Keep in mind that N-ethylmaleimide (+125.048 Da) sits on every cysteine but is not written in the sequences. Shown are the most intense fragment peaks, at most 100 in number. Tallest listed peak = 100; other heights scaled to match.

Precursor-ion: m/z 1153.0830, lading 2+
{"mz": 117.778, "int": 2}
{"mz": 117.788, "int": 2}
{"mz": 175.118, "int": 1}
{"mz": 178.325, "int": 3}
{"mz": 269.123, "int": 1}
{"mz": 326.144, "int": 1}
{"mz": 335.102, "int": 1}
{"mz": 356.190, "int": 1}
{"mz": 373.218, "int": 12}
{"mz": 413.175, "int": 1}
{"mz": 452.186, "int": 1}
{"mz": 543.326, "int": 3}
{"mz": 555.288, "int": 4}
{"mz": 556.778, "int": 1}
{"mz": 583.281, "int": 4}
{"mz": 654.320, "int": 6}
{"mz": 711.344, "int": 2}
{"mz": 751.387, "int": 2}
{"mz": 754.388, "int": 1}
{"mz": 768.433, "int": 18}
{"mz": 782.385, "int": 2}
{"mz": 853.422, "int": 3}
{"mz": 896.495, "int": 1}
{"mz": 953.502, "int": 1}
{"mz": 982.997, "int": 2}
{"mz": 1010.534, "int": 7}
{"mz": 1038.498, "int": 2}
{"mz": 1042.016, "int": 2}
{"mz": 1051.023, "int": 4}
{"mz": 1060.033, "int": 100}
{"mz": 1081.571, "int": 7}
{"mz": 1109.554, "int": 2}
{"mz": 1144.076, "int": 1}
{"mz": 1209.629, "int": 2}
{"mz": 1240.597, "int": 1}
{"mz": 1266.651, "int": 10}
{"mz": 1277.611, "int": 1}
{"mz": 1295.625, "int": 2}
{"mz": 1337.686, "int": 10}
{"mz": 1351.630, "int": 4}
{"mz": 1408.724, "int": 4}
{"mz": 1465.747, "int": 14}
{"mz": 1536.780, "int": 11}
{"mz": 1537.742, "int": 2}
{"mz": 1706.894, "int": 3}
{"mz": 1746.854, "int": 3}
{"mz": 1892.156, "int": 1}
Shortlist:
1. SVPGGGGSGIAGAAGQAGGQPQGLPTR 99%
PTMs: none
Molecular formula: C95H157N33O34
Precursor mass error: -2.4 ppm
Explained intensity: 81%
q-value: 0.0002
Precursor neutral mass: 2304.151 Da
Order not fixed by the main ion series: S1-V2, P3-G4, G5-S8, G9-I10, P21-Q22, G23-L24, P25-T26
Assigned peaks:
m/z 175.118: y1+
m/z 269.123: internal PGGG
m/z 326.144: internal PGGGG
m/z 356.190: y3-NH3+
m/z 373.218: y3+
m/z 413.175: internal PGGGGS
m/z 543.326: y5+
m/z 768.433: y7+
m/z 896.495: y8+
m/z 982.997: y23++
m/z 1010.534: y10+
m/z 1051.023: y25-H2O++
m/z 1060.033: y25++
m/z 1081.571: y11+
m/z 1144.076: precursor-H2O++
m/z 1209.629: y12+
m/z 1266.651: y13+
m/z 1277.611: b17-H2O+
m/z 1295.625: b17+
m/z 1337.686: y14+
m/z 1408.724: y15+
m/z 1465.747: y16+
m/z 1536.780: y17+
m/z 1537.742: b20+
m/z 1706.894: y19+

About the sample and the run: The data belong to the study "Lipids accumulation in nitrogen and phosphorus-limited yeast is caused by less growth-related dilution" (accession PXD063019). Species listed for the study: Yarrowia lipolytica and Rhodotorula toruloides. Recorded for this sample: strain: IFO0880; material: cells; method: label-free data-dependent acquisition, Orbitrap Fusion Lumos. Digestion: trypsin. The spectra were recorded with HCD fragmentation.